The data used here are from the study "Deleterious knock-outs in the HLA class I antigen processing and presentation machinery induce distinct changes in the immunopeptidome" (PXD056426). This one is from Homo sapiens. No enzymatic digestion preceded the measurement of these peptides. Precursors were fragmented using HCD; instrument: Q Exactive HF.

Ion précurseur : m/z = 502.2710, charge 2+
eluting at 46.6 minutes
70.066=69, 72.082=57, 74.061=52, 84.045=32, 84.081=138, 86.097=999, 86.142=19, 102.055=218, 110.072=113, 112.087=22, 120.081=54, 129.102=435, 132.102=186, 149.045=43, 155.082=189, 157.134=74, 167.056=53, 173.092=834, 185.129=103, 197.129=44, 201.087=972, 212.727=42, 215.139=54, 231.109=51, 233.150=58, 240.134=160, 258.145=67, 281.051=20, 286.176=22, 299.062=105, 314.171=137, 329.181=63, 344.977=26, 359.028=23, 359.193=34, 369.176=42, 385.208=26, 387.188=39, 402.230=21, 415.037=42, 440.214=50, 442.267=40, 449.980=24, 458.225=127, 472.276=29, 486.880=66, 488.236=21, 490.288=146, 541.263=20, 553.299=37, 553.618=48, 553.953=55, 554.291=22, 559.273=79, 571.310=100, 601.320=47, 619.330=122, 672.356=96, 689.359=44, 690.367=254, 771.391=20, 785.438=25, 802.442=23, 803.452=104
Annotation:
m/z 132.102: y1
m/z 233.150: y2
m/z 490.288: y4
m/z 619.330: y5
m/z 690.367: y6
m/z 803.452: y7
m/z 402.230: y7^2
m/z 201.087: b2
m/z 314.171: b3
m/z 385.208: b4
m/z 771.391: b7
m/z 215.139: y2-18
m/z 472.276: y4-18
m/z 601.320: y5-18
m/z 672.356: y6-18
m/z 785.438: y7-18
m/z 173.092: a2
m/z 286.176: a3
m/z 157.134: int IA-28
m/z 185.129: int IA
m/z 240.134: int EK-18
m/z 258.145: int EK
m/z 329.181: int AEK
m/z 359.193: int KET
m/z 369.176: int EKE-18
m/z 387.188: int EKE
m/z 442.267: int IAEK
m/z 458.225: int AEKE
m/z 488.236: int EKET
m/z 74.061: imm(T)
m/z 84.045: imm(E-18)
m/z 84.081: imm(K-17)
m/z 86.097: imm(L/I)
m/z 102.055: imm(E)
Peptide call: AEIAEKETL
Assignment confidence: 99%
Elemental formula: C43H74N10O17; Monoisotopic mass: 1002.5233 Da; Intensity explained: 73%; Cleavages seen: 6 of 8; Observed mass: 1002.527 Da; Order not shown by the fragments: A1-E2, K6-E7